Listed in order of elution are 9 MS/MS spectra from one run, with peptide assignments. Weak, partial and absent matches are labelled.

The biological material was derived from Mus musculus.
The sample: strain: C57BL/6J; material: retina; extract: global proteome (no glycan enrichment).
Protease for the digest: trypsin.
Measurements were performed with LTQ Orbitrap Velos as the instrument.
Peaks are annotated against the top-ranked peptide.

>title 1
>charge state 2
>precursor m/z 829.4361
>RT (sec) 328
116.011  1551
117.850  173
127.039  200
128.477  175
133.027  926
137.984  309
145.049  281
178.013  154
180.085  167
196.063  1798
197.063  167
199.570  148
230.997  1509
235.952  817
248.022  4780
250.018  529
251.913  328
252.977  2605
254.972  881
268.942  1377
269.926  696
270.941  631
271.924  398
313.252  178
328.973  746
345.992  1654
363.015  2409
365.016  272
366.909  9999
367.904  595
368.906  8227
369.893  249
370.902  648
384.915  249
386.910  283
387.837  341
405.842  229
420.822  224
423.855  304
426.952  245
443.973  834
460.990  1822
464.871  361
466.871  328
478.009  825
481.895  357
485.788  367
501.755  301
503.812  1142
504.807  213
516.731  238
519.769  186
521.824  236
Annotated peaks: none made
Top hit: no confident match

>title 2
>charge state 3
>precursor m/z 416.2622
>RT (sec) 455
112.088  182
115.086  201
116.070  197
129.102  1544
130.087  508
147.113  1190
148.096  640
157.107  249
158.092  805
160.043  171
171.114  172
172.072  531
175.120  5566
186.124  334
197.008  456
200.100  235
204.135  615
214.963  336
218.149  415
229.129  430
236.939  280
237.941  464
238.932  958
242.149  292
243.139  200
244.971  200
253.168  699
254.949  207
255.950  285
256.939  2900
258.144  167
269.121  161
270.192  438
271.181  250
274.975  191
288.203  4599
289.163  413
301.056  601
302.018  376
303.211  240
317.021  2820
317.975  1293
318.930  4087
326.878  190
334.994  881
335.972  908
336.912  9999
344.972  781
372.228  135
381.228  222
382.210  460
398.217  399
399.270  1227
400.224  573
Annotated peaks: none made
Top hit: unassigned

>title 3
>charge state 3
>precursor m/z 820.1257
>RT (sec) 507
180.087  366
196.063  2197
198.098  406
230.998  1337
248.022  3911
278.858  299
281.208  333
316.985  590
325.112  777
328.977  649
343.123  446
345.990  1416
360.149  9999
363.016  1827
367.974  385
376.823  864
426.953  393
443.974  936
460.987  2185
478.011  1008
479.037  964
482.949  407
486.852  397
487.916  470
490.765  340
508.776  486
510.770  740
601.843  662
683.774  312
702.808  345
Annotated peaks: none made
Top hit: no reliable match

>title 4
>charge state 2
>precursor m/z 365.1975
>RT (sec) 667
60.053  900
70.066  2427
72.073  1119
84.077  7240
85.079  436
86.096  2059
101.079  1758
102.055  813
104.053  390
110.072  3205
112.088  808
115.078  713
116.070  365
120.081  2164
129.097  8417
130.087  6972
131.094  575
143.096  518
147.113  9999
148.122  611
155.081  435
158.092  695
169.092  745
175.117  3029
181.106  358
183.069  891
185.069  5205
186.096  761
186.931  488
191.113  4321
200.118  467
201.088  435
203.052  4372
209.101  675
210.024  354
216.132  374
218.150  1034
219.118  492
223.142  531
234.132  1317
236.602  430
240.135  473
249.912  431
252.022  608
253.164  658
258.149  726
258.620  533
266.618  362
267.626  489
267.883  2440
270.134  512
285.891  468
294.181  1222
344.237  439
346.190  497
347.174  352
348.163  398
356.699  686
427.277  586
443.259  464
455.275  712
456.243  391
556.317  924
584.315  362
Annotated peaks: none made
Top hit: no peptide assigned

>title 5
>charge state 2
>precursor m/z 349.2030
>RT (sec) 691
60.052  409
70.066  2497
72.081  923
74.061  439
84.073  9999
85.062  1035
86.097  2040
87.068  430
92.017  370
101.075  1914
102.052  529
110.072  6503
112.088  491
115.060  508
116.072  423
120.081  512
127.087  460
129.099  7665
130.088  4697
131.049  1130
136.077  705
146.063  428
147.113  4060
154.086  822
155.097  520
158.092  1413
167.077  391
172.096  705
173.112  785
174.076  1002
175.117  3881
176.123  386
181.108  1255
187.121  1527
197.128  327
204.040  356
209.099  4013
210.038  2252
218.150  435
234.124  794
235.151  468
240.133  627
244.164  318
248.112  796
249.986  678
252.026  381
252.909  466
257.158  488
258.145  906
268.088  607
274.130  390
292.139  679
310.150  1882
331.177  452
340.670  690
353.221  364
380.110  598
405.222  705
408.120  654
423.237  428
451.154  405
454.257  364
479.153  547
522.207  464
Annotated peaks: none made
Top hit: unidentified

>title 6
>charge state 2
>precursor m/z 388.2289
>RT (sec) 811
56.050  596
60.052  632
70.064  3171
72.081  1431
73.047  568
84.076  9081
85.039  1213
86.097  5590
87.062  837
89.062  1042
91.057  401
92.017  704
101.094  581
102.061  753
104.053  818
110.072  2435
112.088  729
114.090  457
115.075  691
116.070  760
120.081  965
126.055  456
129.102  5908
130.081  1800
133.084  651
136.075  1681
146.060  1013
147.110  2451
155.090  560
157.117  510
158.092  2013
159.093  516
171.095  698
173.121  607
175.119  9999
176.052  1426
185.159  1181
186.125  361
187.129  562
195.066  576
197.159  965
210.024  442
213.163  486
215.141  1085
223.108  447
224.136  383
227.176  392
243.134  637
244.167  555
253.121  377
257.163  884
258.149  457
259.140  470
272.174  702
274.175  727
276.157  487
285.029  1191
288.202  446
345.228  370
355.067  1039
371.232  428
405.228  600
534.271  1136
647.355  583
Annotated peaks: none made
Top hit: no peptide assigned

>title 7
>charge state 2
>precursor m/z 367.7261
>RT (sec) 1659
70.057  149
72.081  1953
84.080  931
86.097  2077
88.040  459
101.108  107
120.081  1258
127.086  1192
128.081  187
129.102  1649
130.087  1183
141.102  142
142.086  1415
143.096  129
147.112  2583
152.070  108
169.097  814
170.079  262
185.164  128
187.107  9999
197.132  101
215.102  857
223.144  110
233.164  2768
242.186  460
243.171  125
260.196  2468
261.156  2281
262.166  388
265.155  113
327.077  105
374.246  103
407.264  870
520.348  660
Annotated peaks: none made
Top hit: unassigned

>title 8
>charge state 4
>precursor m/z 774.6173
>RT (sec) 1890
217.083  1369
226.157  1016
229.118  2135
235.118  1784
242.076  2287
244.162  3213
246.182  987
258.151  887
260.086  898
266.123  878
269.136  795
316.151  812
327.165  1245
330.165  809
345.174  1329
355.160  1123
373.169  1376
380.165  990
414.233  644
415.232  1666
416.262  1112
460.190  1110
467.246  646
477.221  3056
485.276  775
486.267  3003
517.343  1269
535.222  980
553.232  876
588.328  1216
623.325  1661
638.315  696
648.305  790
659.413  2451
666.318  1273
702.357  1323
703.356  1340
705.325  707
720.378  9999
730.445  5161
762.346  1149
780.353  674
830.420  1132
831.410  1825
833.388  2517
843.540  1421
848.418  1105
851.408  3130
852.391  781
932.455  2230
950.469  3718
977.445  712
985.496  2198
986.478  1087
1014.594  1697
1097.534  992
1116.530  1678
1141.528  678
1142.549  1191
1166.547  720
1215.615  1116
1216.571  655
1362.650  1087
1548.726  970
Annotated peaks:
| m/z | ion |
|---|---|
| 242.08 | DSG-H2O internal |
| 244.16 | y(2) |
| 260.09 | DSG internal |
| 266.12 | HAG internal |
| 316.15 | LDS internal |
| 330.17 | ISE internal |
| 345.17 | SGIS internal |
| 373.17 | LDSG internal |
| 380.17 | HAGN internal |
| 415.23 | y(4) |
| 477.22 | PHAGN internal |
| 486.27 | y(5) |
| 623.33 | y(6) |
| 703.36 | y(7)-NH3 |
| 720.38 | y(7) |
| 831.41 | y(8)-NH3 |
| 985.50 | y(9) |
| 1116.53 | y(10) |
| 1215.62 | y(11) |
| 1362.65 | y(12) |
| 1548.73 | y(13) |
Top hit: TVLDSGISELM(+15.99)THM(+15.99)WFVMHQPHAGNPK
P(correct): 90%
Modified residues: oxidation on M11 and oxidation on M14; Precursor mass error: -2.0 ppm; Source protein: Alpha-crystallin A chain (Cryaa, P24622)

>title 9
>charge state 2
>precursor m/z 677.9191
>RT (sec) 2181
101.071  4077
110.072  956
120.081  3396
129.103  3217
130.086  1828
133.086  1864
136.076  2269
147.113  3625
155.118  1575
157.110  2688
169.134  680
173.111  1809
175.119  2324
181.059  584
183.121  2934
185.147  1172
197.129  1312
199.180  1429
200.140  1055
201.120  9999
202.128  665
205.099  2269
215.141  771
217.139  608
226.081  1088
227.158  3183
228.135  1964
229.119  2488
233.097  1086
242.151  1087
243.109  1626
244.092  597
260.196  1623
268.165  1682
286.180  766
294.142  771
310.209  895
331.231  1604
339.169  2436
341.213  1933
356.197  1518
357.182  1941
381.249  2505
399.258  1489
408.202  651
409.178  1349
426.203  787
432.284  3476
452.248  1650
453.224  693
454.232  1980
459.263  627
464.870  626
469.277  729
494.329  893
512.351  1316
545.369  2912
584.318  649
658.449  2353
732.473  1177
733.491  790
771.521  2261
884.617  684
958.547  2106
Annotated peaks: none made
Top hit: no peptide assigned